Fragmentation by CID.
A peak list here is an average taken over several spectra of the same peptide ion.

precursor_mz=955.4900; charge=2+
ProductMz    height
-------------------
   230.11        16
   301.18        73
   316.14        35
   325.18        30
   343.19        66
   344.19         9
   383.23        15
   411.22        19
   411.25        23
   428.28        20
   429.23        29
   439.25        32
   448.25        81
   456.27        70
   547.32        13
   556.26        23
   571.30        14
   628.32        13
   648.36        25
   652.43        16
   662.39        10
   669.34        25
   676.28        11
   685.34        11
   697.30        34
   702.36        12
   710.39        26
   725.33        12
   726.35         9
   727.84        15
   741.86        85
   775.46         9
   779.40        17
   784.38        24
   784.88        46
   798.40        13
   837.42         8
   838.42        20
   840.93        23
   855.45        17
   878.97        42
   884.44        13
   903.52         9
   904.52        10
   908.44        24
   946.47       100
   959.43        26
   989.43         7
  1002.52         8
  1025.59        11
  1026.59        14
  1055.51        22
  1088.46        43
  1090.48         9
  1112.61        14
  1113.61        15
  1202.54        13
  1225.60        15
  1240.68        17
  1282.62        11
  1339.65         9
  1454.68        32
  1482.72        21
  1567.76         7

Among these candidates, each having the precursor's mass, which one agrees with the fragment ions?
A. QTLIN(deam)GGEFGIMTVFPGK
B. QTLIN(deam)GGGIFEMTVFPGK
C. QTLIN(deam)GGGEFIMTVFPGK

Candidate B. Totals of matched b and y ions: 19 for A, 23 for B and 19 for C.

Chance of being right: 0.99
Assignments: 230.11 (b2), 301.18 (y3), 325.18 (b3-H2O), 343.19 (b3), 344.19 (int(VFP)), 428.28 (a4), 439.25 (b4-NH3), 448.25 (y4), 456.27 (b4), 547.32 (y5), 571.30 (b5), 628.32 (b6), 648.36 (y6), 685.34 (b7), 725.33 (b8-NH3), 726.35 (b8-NH3 iso1), 727.84 (y14++), 779.40 (y7), 784.38 (y15++), 784.88 (y15++ iso1), 837.42 (b9-H2O), 838.42 (b9-NH3), 840.93 (y16++), 855.45 (b9), 908.44 (y8), 946.47 (parent-H2O++), 1002.52 (b10), 1055.51 (y9), 1225.60 (y11), 1282.62 (y12), 1339.65 (y13), 1454.68 (y14), 1567.76 (y15)